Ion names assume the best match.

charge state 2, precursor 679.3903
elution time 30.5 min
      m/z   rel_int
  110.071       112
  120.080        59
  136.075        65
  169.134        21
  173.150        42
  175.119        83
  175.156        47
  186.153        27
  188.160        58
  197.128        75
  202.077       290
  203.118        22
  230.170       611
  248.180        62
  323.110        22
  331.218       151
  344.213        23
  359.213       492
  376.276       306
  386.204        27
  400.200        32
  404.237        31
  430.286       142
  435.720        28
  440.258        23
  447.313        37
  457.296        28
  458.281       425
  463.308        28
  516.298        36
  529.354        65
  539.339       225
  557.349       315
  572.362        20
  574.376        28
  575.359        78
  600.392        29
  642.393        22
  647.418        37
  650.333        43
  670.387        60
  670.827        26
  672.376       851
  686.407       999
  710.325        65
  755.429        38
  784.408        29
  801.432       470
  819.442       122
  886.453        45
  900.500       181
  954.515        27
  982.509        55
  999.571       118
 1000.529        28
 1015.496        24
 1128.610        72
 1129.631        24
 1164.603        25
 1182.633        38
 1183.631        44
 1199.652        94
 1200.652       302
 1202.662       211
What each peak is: 120.080 -> immonium F, 136.075 -> immonium Y, 230.170 -> tag ion, 331.218 -> a1, 359.213 -> b1, 376.276 -> y1, 430.286 -> a2, 458.281 -> b2, 529.354 -> a3, 539.339 -> y2, 557.349 -> b3, 670.387 -> parent-H2O²⁺, 672.376 -> b4, 686.407 -> y3, 784.408 -> y4-NH3, 801.432 -> y4, 819.442 -> b5, 900.500 -> y5, 954.515 -> a6, 982.509 -> b6, 999.571 -> y6
Ranked matches:
  [+229.1629]-EVVN[+0.9840]FYK[+229.1629], probability 99%
Chemical formula: C59[13C]8H102N10[15N]2O17
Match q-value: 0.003
Order not fixed by the main ion series: none

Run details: This one is from Chryseobacterium sp. P567. The sample: strain: WX1; material: cells; time: 24 h; medium: doxycycline degradation medium. Proteins were digested with trypsin. The instrument in this experiment was Orbitrap Exploris 480; ions were fragmented by HCD.